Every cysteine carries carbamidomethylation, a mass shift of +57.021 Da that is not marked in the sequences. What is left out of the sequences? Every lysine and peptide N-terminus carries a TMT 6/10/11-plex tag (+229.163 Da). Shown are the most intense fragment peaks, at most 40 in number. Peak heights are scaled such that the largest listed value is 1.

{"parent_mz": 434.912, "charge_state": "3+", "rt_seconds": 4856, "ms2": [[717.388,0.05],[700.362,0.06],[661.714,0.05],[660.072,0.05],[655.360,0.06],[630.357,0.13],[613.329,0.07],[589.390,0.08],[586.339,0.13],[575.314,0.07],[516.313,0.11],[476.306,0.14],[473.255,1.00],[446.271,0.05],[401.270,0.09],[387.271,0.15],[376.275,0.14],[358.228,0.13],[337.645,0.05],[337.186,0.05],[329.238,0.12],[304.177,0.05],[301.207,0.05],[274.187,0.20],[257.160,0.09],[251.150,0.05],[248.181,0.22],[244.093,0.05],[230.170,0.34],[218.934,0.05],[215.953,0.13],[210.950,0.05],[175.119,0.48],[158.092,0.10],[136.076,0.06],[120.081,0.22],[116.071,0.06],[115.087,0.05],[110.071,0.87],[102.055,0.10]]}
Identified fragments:
mz,ion
175.119,y1+ +R
274.187,y2+ +V
387.271,y3+ +L
516.313,y4+ +E
630.357,y5+ +N
717.388,y6+ +S
301.207,b1+ +A
358.228,b2+ +G
473.255,b3+ +D
586.339,b4+ +L
158.092,y1-NH3+
257.160,y2-NH3+
613.329,y5-NH3+
700.362,y6-NH3+
655.360,b5-H2O+
244.093,internal-NE
102.055,immonium E
230.170,tag ion
Candidate: AGDLSNELVR (0.99)
PTMs: only the fixed ones
Theoretical neutral mass: 1301.7142 Da
Share of listed intensity explained: 55%
Bond coverage: 9 of 9
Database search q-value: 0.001
Protein: Tensin-3 (Tns3, Q5SSZ5)
Organism: Mus musculus
Observed mass: 1301.714 Da
Order taken from the database: none

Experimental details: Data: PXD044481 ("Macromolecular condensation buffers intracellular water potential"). The sample comes from Mus musculus. Experimental condition: material: primary lung fibroblasts; tmt channels: control, hypoosmotic, hyperosmotic, low temperature, high temperature (duplicates) mixed in one run. The enzyme used for digestion was trypsin. Instrument: Q Exactive; fragmentation: HCD.